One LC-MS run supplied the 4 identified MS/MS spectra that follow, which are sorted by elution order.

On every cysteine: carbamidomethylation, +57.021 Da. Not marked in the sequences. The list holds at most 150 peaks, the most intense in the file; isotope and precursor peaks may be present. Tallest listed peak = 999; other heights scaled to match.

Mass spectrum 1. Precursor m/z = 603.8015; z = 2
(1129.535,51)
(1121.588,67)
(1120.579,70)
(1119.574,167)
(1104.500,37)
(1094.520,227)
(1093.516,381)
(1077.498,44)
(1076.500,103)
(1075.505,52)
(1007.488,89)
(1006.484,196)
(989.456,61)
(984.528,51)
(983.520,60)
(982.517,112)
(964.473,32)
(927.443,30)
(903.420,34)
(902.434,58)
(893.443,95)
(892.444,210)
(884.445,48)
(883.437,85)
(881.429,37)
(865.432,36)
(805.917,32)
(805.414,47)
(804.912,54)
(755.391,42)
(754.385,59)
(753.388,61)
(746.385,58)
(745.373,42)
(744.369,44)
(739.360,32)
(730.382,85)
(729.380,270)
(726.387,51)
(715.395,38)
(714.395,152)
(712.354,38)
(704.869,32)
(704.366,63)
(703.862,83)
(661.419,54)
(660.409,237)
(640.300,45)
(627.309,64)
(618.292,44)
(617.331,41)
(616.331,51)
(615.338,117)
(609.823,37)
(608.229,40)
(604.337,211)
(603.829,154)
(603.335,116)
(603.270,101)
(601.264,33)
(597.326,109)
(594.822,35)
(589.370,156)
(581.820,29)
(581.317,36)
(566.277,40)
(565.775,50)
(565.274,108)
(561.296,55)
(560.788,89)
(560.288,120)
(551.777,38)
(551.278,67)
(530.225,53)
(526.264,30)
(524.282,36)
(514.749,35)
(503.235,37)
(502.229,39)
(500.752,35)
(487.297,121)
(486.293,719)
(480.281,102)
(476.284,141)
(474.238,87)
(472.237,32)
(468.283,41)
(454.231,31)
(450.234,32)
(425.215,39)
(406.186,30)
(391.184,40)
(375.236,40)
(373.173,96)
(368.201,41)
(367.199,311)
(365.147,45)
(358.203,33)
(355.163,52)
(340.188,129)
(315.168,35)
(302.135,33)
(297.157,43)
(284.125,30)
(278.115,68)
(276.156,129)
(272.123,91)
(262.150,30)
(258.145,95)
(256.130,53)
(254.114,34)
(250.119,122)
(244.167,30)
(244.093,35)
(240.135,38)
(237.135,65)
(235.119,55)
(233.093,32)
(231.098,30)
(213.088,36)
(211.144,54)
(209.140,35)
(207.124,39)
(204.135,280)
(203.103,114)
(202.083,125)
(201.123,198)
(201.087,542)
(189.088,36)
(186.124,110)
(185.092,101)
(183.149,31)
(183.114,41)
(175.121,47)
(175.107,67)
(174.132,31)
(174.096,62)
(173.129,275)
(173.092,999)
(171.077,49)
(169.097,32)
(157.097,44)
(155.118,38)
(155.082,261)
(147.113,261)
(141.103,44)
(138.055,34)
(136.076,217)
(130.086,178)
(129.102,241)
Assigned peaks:
129.10  y1-18
130.09  y1-17
136.08  imm. Y
147.11  y1
173.13  a2
174.13  a2 13C
183.11  b2-18
201.12  b2
258.15  y2-18
276.16  y2
297.16  b3-18
315.17  b3
340.19  int EPL
365.15  int SNY
454.23  int NEPL
468.28  y4-18
486.29  y4
487.30  y4 13C
597.33  y5-18
615.34  y5
712.35  y6-17
729.38  y6
730.38  y6 13C
892.44  y7
893.44  y7 13C
989.46  y8-17
1006.48  y8
1007.49  y8 13C
1075.51  y9-18
1076.50  y9-17
1077.50  y9-17 13C
1093.52  y9
1094.52  y9 13C
Top candidate: ISNYNEPLEK 0.99
Mods: none
Precursor mass error: -3.6 ppm

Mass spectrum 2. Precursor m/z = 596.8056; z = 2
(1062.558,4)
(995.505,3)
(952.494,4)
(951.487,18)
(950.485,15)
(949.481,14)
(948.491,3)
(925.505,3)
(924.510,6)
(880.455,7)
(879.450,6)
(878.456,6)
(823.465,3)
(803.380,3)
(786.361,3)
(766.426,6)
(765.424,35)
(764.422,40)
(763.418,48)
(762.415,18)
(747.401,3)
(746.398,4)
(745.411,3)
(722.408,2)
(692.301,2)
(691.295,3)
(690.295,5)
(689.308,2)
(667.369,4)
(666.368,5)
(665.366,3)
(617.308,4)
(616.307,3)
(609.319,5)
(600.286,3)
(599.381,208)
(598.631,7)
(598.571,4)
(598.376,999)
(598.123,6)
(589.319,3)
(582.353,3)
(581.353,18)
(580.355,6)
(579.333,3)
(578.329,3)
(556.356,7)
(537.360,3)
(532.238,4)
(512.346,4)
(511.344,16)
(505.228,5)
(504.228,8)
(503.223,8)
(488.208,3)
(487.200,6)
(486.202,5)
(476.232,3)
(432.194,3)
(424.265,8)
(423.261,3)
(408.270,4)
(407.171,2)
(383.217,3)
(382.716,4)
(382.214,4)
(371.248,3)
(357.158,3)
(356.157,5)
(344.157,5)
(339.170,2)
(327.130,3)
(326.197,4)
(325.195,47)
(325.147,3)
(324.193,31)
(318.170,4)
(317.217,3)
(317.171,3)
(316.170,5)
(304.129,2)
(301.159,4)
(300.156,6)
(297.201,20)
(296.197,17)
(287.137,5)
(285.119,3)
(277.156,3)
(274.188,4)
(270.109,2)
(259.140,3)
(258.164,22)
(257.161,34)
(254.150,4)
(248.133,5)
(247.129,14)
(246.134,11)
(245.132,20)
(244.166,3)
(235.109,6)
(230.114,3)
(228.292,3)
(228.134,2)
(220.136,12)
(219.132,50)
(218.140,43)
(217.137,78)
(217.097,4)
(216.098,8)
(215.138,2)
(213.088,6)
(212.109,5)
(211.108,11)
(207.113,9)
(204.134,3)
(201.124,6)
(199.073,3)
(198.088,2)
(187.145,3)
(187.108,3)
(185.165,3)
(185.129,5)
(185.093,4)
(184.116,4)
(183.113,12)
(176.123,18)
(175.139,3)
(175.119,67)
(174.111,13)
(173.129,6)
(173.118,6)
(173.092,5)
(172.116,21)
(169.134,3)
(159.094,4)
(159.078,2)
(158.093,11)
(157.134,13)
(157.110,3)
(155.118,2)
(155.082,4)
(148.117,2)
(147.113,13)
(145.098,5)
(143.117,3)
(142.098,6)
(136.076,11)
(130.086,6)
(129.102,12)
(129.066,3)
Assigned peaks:
129.10  y1-18
130.09  y1-17
147.11  y1
148.12  y1 13C
217.14  a2
245.13  b2
316.17  b3
578.33  y5
665.37  y6
762.42  y7
Top candidate: MLADPSGNFIK 0.99
Mods: none
Precursor mass error: +0.7 ppm
Species: Bombyx mori

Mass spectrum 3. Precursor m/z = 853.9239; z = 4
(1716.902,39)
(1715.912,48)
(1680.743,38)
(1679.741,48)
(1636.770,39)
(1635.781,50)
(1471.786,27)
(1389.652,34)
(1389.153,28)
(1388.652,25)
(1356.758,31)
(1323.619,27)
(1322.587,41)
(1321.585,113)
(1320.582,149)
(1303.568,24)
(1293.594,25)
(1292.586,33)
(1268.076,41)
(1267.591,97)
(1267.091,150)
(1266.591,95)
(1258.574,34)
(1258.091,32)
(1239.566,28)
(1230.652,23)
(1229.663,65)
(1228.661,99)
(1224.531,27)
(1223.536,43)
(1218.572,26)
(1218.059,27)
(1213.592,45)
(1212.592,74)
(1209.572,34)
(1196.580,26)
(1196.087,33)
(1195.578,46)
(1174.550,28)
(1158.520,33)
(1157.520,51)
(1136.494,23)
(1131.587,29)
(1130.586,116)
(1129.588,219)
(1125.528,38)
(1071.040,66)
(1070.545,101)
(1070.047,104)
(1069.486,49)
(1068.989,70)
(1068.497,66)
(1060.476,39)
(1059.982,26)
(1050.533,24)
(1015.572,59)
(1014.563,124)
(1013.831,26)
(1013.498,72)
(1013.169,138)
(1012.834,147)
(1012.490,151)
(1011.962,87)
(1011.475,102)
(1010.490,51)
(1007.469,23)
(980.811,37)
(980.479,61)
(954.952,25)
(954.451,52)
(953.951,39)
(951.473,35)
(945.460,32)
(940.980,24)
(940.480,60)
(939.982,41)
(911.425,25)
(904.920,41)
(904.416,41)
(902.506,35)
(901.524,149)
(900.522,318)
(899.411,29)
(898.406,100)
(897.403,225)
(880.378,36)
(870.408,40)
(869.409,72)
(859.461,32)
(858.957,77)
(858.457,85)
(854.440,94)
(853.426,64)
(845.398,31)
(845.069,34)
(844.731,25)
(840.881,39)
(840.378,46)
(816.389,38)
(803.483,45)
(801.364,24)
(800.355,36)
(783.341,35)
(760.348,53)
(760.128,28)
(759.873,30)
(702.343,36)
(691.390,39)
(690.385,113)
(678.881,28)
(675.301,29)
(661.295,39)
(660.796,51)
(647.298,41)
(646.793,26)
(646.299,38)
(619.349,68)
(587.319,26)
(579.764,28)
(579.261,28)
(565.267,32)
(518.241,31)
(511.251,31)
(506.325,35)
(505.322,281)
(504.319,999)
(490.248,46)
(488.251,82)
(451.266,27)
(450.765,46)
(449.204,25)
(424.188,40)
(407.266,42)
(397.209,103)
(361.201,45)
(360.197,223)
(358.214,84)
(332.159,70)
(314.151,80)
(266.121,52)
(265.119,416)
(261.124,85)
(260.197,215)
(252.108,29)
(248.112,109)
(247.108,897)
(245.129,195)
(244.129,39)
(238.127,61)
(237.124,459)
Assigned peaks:
237.12  a2
238.13  a2 13C
244.13  int DK
245.13  int PF
247.11  b2-18
248.11  b2-18 13C
252.11  int NH
260.20  y2
261.12  int PY
265.12  b2
266.12  b2 13C
314.15  int PSF-18
332.16  int PSF
358.21  int PFI
360.20  b3-18
361.20  b3-18 13C
397.21  int PIAD
407.27  y3
424.19  int PYY
450.77  y8^2+
451.27  y8^2+ 13C
488.25  int PFDK
504.32  y4
505.32  y4 13C
506.33  y4 13C2
518.24  int PSFW
587.32  int PFDKV
619.35  y5
646.30  int PSFWQ
678.88  y12^2+
690.39  y6
691.39  y6 13C
702.34  int PFDKVD
760.35  int PSFWQN
783.34  int PYYPFD
858.46  y15^2+
858.96  y15^2+ 13C
859.46  y15^2+ 13C2
900.52  y8
901.52  y8 13C
939.98  y16^2+
940.48  y16^2+ 13C
940.98  y16^2+ 13C2
1012.49  y25^3+
1014.56  y9
1015.57  y9 13C
1070.05  y18^2+
1070.55  y18^2+ 13C
1071.04  y18^2+ 13C2
1129.59  y10
1130.59  y10 13C
1131.59  y10 13C2
1228.66  y11
1229.66  y11 13C
1356.76  y12
1471.79  y13
1715.91  y15
1716.90  y15 13C
Top candidate: YTLPSFWQNHPYYPFDKVDNPIADPFIK 0.99
Mods: none
Precursor mass error: +1.8 ppm
Species: Bombyx mori

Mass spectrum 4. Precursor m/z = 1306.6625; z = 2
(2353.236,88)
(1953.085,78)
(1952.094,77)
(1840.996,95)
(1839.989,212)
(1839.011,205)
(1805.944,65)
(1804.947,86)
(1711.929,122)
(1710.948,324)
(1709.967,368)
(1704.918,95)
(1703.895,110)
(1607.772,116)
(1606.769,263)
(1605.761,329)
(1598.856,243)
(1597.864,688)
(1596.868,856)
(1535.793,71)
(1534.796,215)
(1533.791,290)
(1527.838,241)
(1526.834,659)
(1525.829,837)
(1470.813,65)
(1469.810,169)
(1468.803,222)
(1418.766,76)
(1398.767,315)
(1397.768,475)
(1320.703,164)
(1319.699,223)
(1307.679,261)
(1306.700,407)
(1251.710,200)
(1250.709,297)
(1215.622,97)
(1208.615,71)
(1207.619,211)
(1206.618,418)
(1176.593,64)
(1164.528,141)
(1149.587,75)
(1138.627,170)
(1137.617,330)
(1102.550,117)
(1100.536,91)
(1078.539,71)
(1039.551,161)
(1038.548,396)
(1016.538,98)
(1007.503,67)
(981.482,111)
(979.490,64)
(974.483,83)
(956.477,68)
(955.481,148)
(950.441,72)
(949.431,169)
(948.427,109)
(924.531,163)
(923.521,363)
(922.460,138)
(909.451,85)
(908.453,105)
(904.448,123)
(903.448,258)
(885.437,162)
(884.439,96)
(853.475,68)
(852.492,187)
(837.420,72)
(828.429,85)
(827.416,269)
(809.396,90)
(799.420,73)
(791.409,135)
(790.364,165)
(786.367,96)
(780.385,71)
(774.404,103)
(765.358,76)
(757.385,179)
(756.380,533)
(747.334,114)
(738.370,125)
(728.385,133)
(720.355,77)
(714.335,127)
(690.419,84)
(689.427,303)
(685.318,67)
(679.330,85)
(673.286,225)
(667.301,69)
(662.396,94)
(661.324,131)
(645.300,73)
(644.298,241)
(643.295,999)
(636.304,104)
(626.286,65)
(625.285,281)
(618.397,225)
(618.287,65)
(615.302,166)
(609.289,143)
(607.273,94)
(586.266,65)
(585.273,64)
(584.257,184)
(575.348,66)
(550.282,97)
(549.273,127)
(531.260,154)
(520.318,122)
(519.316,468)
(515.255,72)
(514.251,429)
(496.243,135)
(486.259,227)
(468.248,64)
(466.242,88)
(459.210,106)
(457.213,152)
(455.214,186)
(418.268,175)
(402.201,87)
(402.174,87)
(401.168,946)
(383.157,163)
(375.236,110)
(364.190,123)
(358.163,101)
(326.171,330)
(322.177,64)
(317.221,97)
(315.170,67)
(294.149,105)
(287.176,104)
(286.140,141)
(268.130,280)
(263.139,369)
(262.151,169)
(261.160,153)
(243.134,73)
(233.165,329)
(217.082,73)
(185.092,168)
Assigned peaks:
262.15  y2
322.18  b3
375.24  y3
575.35  y5
661.32  b6-18
679.33  b6
774.40  y7-17
790.36  b7-18
922.46  y8
948.43  b9-18
1149.59  y10
1206.62  y11
1207.62  y11 13C
1208.62  y11 13C2
1319.70  y12
1320.70  y12 13C
1418.77  y13
1533.79  y14
1534.80  y14 13C
1535.79  y14 13C2
1703.90  y16
1804.95  y17
1805.94  y17 13C
Top candidate: (-17.03)-QLPLDEETGIDVLGNLMESSIISR 0.90
Mods: cyclisation to pyroglutamate on the N-terminus
Precursor mass error: +2.0 ppm
Likely also present: FIPSTDLEIAGAFLVDAYAVTTGLK, charge 2, m/z 1306.70; its peaks: b2 261.16, y3 317.22, y4 418.27, y5 519.32, b8 903.45, y9 923.52, y10 1038.55, y11 1137.62, b12 1215.62, y13 1397.77, y14 1468.80, y15 1525.83, y16 1596.87

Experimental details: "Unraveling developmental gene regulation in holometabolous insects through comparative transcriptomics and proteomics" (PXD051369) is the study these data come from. Organism: Bombyx mori. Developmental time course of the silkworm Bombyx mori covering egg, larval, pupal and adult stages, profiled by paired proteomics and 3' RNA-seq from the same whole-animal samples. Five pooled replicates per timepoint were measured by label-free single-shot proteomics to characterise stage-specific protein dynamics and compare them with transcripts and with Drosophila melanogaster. The sample: material: whole animal; time: egg, freshly laid (white); stage: egg. Enzymatic digestion was performed using trypsin. The instrument was Orbitrap Exploris 480, and the fragmentation method was HCD.